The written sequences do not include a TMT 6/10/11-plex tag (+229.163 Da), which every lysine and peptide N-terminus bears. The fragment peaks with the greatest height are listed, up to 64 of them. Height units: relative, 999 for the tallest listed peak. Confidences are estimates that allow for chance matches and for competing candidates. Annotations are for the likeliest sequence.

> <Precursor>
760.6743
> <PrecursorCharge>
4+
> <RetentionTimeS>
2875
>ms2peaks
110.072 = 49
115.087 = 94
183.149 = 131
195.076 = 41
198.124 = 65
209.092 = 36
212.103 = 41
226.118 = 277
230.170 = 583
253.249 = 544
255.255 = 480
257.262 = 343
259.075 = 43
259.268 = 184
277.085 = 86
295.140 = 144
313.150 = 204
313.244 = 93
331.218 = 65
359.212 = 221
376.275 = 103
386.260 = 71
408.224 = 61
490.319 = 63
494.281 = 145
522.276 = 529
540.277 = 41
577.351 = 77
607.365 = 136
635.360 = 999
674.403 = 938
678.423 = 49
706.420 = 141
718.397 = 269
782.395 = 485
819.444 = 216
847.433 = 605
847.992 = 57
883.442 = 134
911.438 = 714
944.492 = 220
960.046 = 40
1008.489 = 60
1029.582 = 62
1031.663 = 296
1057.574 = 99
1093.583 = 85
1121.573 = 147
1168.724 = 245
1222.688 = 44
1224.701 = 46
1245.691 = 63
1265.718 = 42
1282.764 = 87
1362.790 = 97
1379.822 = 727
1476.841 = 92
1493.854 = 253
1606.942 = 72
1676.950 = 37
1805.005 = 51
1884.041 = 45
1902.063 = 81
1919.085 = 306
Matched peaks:
ion	m/z
y1	376.275
y2	490.319
y3	577.351
y4	674.403
y5	1031.663
y6	1168.724
y7	1282.764
y8	1379.822
y9	1493.854
y10	1606.942
y13	1919.085
y13^2+	960.046
b1	359.212
b2	522.276
b3	635.360
b4	782.395
b5	911.438
b6	1008.489
b7	1121.573
y8-NH3	1362.790
y9-NH3	1476.841
y11-NH3	1676.950
y12-NH3	1805.005
y13-NH3	1902.063
b4-CH4SO	718.397
b6-CH4SO	944.492
b7-CH4SO	1057.574
a1	331.218
a2	494.281
a3	607.365
a5	883.442
a7	1093.583
PQ-CO internal	198.124
NP internal	212.103
PQ internal	226.118
M(+15.99)E-H2O internal	259.075
M(+15.99)E internal	277.085
PQS-H2O internal	295.140
PQS internal	313.150
PQSIN internal	540.277
PNHK internal	706.420
H immonium	110.072
cleaved tag	230.170
Proposed peptides:
- EYLM(+15.99)EPLPQSINPNHKPSNK 90%
Modifications: oxidation on M4
Elemental formula: C127[13C]12H222N31[15N]3O39S
Share of listed intensity explained: 74%
Backbone bonds with an ion: 17 of 19
Protein's organism: Pisum sativum
Precursor neutral mass: 3038.668 Da

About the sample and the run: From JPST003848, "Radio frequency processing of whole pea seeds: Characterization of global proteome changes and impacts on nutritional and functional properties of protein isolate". Organism: Lathyrus oleraceus subsp. oleraceus. Sample details: material: seed protein isolate. Peptides were generated by digestion with trypsin. The spectra were recorded on Q Exactive.